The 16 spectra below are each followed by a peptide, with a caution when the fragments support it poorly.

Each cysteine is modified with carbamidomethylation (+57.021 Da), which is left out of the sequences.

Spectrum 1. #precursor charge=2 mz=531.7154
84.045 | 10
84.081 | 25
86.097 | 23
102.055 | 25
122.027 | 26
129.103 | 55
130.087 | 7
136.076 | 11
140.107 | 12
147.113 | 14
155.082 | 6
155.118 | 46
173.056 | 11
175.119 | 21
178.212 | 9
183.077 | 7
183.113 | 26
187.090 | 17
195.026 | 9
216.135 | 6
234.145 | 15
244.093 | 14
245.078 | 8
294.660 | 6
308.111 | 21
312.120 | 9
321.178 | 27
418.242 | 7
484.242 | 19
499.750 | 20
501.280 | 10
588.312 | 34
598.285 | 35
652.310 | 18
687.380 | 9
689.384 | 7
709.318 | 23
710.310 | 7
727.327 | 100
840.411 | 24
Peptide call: no confident match
Precursor neutral mass: 1061.416 Da

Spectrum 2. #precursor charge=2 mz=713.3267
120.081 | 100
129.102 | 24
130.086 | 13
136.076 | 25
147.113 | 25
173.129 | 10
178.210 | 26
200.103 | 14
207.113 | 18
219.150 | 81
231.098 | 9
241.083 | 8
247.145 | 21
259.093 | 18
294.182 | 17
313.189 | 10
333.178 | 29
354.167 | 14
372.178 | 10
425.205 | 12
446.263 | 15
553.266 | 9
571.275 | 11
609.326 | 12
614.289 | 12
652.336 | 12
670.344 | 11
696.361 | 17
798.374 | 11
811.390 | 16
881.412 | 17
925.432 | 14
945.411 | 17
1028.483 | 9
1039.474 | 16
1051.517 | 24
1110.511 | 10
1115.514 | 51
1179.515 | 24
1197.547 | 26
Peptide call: FVSFM(ox)M(ox)DEIFK (confidence 99%)
Cleavages seen: 5 of 10 | Precursor neutral mass: 1424.639 Da
Peak identities:
120.081,immonium F
129.102,y(1)-H2O
130.086,y(1)-NH3
147.113,y(1)
219.150,a(2)
247.145,b(2)
294.182,y(2)
798.374,y(6)
881.412,y(7)-CH4SO
945.411,y(7)
1028.483,y(8)-CH4SO
1115.514,y(9)-CH4SO
1179.515,y(9)

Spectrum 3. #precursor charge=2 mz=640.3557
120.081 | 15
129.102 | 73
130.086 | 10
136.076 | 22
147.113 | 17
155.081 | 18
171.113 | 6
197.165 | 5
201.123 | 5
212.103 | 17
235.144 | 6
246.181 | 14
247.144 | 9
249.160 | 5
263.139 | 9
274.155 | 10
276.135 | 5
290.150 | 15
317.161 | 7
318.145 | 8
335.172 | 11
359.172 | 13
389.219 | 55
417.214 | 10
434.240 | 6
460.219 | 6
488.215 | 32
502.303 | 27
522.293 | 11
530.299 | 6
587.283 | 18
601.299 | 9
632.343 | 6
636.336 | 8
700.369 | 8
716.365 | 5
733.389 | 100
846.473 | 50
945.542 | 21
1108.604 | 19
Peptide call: (ac)-KAFIGSSVDSVK (confidence 90%)
Cleavages seen: 6 of 11 | Precursor neutral mass: 1278.697 Da
Peak identities:
120.081,immonium F
129.102,y(1)-H2O
130.086,y(1)-NH3
147.113,y(1)
171.113,b(1)
246.181,y(2)
389.219,b(3)
502.303,b(4)
716.365,b(7)-NH3
733.389,b(7)

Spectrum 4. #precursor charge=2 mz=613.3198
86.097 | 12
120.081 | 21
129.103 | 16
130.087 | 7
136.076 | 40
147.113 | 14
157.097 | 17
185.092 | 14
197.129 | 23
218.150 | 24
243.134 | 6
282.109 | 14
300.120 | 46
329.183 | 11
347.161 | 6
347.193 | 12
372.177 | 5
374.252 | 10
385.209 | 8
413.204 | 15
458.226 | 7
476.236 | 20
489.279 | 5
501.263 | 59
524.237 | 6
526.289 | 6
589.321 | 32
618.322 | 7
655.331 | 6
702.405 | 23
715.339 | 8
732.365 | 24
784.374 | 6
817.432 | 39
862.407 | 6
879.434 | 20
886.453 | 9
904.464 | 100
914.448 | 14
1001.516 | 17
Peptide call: (pyro)-EIPSDLLEEAK (confidence 99%)
Cleavages seen: 9 of 10 | Precursor neutral mass: 1224.625 Da
Peak identities:
86.097,immonium L/I
129.103,y(1)-H2O
130.087,y(1)-NH3
147.113,y(1)
157.097,PS-CO internal
185.092,PS internal
197.129,a(2)
218.150,y(2)
243.134,LE internal
282.109,PSD-H2O internal
300.120,PSD internal
329.183,y(3)-H2O
347.193,y(3)
372.177,LEE internal
413.204,IPSD internal
458.226,y(4)-H2O
476.236,y(4)
501.263,y(9)^2
524.237,b(5)
526.289,PSDLL internal
589.321,y(5)
655.331,PSDLLE internal
702.405,y(6)
817.432,y(7)
886.453,y(8)-H2O
904.464,y(8)
1001.516,y(9)

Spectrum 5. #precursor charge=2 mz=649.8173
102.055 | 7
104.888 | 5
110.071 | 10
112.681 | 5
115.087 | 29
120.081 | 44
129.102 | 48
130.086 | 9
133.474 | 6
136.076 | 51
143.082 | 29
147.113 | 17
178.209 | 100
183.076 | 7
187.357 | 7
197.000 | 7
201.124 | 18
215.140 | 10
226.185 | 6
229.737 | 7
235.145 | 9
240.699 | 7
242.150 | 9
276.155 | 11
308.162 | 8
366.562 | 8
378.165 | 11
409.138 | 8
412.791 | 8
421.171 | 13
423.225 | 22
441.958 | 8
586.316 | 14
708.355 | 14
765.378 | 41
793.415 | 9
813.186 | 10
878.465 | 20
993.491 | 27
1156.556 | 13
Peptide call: (ac)-VYDLGGDIFEK at M+1 (confidence 90%)
Cleavages seen: 8 of 10 | Precursor neutral mass: 1297.620 Da (M+1 peak)
Peak identities:
102.055,immonium E
120.081,immonium F
129.102,y(1)-H2O
130.086,y(1)-NH3
136.076,immonium Y
147.113,y(1)
276.155,y(2)
423.225,y(3)
708.355,y(6)
765.378,y(7)
878.465,y(8)
993.491,y(9)
1156.556,y(10)

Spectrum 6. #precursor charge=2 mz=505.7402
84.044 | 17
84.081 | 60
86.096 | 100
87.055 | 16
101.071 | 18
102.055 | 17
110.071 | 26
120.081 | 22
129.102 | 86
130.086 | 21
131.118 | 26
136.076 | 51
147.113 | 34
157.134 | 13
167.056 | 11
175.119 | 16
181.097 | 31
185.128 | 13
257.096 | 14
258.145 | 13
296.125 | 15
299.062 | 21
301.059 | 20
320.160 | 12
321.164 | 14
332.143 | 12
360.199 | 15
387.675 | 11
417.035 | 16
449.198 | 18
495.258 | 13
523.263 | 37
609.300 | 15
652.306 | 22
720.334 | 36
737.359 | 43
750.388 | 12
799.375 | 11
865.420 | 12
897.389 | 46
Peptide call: LCQNYGQK (confidence 99%)
Cleavages seen: 5 of 7 | Precursor neutral mass: 1009.466 Da
Peak identities:
84.044,immonium Q-NH3
84.081,immonium K-NH3
86.096,immonium L/I
87.055,immonium N
101.071,immonium Q
129.102,y(1)-H2O
130.086,y(1)-NH3
136.076,immonium Y
147.113,y(1)
258.145,y(2)-NH3
449.198,y(7)^2
495.258,y(4)
609.300,y(5)
720.334,y(6)-NH3
737.359,y(6)
897.389,y(7)

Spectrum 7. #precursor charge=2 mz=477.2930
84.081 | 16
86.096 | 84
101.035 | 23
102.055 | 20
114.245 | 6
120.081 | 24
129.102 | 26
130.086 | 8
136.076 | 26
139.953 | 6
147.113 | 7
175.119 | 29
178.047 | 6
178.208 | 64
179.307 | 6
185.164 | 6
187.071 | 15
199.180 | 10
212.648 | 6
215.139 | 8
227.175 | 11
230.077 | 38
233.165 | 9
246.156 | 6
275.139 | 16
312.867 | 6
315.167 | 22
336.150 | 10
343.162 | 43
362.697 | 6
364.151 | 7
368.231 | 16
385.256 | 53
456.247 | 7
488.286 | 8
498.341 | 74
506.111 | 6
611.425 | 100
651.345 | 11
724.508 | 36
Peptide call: (ac)-GEILLPIR at M+1 (confidence 90%)
Cleavages seen: 5 of 7 | Precursor neutral mass: 952.571 Da (M+1 peak)
Peak identities:
86.096,immonium L/I
102.055,immonium E
175.119,y(1)
199.180,IL-CO internal
227.175,IL internal
368.231,y(3)-NH3
385.256,y(3)
498.341,y(4)
611.425,y(5)
724.508,y(6)

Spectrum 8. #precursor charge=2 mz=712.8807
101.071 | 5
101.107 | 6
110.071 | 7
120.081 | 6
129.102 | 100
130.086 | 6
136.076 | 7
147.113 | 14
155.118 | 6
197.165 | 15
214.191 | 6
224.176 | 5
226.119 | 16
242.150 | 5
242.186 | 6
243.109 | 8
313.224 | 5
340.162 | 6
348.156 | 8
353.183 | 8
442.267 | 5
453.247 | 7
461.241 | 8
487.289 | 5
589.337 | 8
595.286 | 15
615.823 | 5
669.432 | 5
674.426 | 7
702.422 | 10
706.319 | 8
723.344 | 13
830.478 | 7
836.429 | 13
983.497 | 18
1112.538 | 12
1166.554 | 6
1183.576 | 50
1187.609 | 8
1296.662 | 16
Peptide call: none found
Precursor neutral mass: 1423.747 Da

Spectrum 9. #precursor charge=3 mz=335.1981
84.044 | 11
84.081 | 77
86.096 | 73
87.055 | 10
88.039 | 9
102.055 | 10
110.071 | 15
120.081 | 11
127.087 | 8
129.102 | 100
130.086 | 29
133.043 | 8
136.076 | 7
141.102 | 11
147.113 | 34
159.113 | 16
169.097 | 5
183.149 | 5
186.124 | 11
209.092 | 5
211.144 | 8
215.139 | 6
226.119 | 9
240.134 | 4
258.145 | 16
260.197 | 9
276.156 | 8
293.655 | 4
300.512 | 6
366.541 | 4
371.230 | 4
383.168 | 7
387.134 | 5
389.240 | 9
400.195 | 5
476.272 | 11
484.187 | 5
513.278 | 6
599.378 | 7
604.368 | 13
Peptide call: KGVN(deam)N(deam)KTIK (confidence 99%)
Cleavages seen: 4 of 8 | Precursor neutral mass: 1002.572 Da
Peak identities:
84.081,immonium K-NH3
86.096,immonium L/I
129.102,y(1)-H2O
130.086,y(1)-NH3
147.113,y(1)
169.097,b(2)-NH3
186.124,b(2)
260.197,y(2)
604.368,y(5)

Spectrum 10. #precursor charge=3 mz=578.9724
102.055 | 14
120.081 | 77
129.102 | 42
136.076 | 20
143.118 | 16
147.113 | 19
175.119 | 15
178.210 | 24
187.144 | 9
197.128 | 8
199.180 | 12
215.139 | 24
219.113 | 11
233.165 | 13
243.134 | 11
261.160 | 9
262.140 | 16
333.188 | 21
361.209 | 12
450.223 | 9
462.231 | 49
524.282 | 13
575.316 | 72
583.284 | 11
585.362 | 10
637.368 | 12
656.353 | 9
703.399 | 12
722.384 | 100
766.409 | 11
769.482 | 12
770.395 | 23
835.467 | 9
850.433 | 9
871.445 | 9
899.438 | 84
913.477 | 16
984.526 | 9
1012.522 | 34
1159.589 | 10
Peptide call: none found
Precursor neutral mass: 1733.895 Da

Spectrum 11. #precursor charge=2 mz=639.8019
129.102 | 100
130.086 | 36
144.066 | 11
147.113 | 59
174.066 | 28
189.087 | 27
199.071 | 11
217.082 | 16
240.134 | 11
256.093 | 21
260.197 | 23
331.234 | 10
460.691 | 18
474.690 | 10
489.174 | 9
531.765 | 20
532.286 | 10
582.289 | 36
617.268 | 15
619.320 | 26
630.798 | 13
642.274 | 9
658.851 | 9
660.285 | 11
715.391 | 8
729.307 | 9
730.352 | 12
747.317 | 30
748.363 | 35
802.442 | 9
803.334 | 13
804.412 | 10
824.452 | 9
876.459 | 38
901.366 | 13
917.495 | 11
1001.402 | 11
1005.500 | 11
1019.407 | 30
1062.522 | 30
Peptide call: unidentified
Precursor neutral mass: 1277.589 Da

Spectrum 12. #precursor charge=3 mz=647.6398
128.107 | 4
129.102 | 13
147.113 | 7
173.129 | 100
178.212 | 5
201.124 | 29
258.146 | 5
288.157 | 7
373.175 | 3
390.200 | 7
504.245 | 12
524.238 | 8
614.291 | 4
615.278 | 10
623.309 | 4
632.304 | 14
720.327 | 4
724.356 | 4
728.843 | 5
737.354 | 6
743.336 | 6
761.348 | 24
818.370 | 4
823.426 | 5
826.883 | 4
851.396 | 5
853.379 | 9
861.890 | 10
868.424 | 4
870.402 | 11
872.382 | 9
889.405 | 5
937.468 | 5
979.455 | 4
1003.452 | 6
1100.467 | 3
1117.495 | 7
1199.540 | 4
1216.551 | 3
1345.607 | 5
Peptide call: unknown
Precursor neutral mass: 1939.898 Da

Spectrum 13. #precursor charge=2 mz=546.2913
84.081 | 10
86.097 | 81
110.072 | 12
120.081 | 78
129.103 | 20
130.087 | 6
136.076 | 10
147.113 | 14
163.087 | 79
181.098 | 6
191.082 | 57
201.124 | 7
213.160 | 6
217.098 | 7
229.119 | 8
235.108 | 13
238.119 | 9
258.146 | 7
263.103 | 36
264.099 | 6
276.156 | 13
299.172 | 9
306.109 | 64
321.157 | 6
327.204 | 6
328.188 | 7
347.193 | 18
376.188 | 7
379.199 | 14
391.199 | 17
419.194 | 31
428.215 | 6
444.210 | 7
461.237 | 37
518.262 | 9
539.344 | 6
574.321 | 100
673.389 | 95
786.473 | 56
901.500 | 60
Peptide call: (ac)-FDLVLNAEK at M+1 (confidence 90%)
Cleavages seen: 8 of 8 | Precursor neutral mass: 1090.568 Da (M+1 peak)
Peak identities:
84.081,immonium K-NH3
86.097,immonium L/I
120.081,immonium F
129.103,y(1)-H2O
130.087,y(1)-NH3
147.113,y(1)
201.124,DL-CO internal
213.160,LV internal
229.119,DL internal
258.146,y(2)-H2O
276.156,y(2)
299.172,LNA internal
327.204,VLN internal
328.188,DLV internal
347.193,y(3)
428.215,LNAE internal
444.210,y(4)-NH3
461.237,y(4)
574.321,y(5)
673.389,y(6)
786.473,y(7)
901.500,y(8)

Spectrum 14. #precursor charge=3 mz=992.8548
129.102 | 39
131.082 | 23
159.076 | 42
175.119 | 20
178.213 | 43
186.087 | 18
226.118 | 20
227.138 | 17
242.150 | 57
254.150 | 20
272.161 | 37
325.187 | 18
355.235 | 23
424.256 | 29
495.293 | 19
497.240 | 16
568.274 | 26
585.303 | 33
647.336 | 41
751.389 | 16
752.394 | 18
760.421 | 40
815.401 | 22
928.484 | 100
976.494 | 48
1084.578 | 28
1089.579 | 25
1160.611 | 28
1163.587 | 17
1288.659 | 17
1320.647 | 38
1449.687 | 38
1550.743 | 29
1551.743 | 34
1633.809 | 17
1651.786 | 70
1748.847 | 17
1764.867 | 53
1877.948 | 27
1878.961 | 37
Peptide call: no reliable match
Precursor neutral mass: 2975.543 Da

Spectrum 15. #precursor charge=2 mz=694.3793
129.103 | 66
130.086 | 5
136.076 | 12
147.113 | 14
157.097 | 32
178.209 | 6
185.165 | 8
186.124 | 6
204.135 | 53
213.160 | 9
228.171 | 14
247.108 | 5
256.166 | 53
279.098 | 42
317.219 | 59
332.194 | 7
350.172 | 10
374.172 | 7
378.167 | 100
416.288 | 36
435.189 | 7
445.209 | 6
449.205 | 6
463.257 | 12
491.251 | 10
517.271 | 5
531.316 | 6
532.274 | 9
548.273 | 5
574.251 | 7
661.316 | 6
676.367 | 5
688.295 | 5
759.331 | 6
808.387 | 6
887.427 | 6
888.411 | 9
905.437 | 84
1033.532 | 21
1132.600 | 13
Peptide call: (ac)-IVVKPFEAENAK at M+1 (confidence 90%)
Cleavages seen: 8 of 11 | Precursor neutral mass: 1386.744 Da (M+1 peak)
Peak identities:
129.103,y(1)-H2O
130.086,y(1)-NH3
147.113,y(1)
332.194,y(3)
374.172,PFE internal
445.209,PFEA internal
517.271,y(9)^2
532.274,y(5)
574.251,PFEAE internal
661.316,y(6)
688.295,PFEAEN internal
808.387,y(7)
887.427,y(8)-H2O
888.411,y(8)-NH3
905.437,y(8)
1033.532,y(9)
1132.600,y(10)

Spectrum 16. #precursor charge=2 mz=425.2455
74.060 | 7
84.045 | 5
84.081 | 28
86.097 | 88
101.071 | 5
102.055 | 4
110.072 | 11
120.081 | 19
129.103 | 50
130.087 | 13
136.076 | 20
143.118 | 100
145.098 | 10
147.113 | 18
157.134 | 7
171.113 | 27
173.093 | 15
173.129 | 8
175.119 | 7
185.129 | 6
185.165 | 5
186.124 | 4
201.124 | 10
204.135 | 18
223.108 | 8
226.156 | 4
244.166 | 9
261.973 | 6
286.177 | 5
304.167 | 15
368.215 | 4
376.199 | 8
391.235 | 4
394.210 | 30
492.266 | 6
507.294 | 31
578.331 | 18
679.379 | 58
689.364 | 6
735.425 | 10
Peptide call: (ac)-KTAKNVF (confidence 99%)
Cleavages seen: 3 of 6 | Precursor neutral mass: 848.476 Da
Peak identities:
74.060,immonium T
84.081,immonium K-NH3
120.081,immonium F
143.118,a(1)
171.113,b(1)
244.166,a(2)
507.294,y(4)
578.331,y(5)
679.379,y(6)

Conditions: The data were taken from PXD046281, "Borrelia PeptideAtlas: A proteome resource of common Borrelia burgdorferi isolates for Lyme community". The sample material stems from Borreliella burgdorferi.